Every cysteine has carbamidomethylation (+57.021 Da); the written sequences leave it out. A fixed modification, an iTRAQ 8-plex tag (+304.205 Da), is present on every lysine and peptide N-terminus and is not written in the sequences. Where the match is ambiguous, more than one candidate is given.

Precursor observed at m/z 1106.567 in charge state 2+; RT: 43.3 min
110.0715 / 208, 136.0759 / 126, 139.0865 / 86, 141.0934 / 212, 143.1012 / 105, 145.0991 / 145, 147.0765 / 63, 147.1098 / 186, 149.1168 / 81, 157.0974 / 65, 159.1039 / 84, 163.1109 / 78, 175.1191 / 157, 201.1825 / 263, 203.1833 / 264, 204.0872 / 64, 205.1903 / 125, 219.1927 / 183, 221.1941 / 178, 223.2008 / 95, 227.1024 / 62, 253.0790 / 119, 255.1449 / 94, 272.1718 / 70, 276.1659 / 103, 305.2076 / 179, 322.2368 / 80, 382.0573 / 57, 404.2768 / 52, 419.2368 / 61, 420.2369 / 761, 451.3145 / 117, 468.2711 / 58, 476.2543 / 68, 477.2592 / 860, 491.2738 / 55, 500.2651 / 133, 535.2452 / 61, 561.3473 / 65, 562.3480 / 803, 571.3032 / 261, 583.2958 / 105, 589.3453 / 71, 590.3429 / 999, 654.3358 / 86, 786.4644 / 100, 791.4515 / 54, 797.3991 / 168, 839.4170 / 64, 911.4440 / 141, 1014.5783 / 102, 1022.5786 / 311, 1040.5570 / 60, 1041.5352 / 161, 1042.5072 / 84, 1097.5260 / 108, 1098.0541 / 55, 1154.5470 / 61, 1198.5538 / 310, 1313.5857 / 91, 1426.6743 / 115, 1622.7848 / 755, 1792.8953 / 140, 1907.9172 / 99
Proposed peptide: DGIPVLDTGENPEAPMPR (confident)
Molecular formula: C88[13C]7H154N25[15N]O32S
Cleavages seen: 12 of 17
Precursor neutral mass: 2211.119 Da
Stretches of unproven order: P4-V5, T8-E10, P12-E13, P15-M16
Peak labels: 590.34: b3, 477.26: b2, 562.35: a3, 420.24: b1, 1622.78: y15, 1198.55: y11, 571.30: y5, 797.40: y7, 175.12: y1, 911.44: y8, 1792.90: y17, 500.27: y4, 1426.67: y13, 1014.58: b7, 786.46: b5, 255.14: y2-NH3, 1313.59: y12, 272.17: y2, 227.10: int PE, 1098.05: precursor-NH3^2

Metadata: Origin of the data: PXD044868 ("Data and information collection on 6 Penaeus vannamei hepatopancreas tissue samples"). Sample organism: Penaeus vannamei. Sample conditions: material: hepatopancreas; treatment: white spot syndrome virus infection; time: 12 h post infection. Protease: trypsin. Instrument | Q Exactive HF.